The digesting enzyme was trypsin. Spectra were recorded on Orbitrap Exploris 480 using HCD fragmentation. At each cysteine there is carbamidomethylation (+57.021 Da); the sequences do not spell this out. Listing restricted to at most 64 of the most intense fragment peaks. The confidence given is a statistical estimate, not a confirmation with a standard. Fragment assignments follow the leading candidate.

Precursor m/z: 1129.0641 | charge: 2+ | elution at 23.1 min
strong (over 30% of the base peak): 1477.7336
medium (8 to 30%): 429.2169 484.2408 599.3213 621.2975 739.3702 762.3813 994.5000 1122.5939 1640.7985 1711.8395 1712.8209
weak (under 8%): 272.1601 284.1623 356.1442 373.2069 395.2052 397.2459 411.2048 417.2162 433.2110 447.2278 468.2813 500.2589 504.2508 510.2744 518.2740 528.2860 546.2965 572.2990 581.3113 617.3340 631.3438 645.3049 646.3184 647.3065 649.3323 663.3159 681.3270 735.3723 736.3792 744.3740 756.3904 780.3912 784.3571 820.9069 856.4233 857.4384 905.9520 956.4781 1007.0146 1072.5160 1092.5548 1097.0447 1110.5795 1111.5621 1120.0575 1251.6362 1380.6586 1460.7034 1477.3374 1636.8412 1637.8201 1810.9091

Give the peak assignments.
mz,ion
395.21,y3
621.30,y5
784.36,y6
994.50,y8
1122.59,y9
1251.64,y10
1380.66,y11
1477.73,y12
739.37,y12^2
1640.80,y13
820.91,y13^2
1711.84,y14
856.42,y14^2
1810.91,y15
905.95,y15^2
956.48,y16^2
1007.01,y17^2
1072.52,y18^2
447.23,b4
546.30,b5
617.33,b6
780.39,b7
1636.84,b14
1460.70,y12-17
429.22,b4-18
528.29,b5-18
599.32,b6-18
762.38,b7-18
1120.06,p-18^2
272.16,int. TVA
356.14,int. PEE
373.21,int. TTVA
433.21,int. MTTV
468.28,int. EKPI
484.24,int. PEEK

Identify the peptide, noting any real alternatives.
LMTTVAYPEEKPIYPEGYR
How sure: very high

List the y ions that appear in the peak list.
y3, y5, y6, y8, y9, y10, y11, y12, y13, y14, y15, y16, y17 and y18.

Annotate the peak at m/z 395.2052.
It is y3 at m/z 395.2052: the last 3 residues (GYR), charge 1+.

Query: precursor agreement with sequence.
Calc. m/z 1129.0641, error 0.0 ppm.

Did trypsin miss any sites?
Zero missed sites.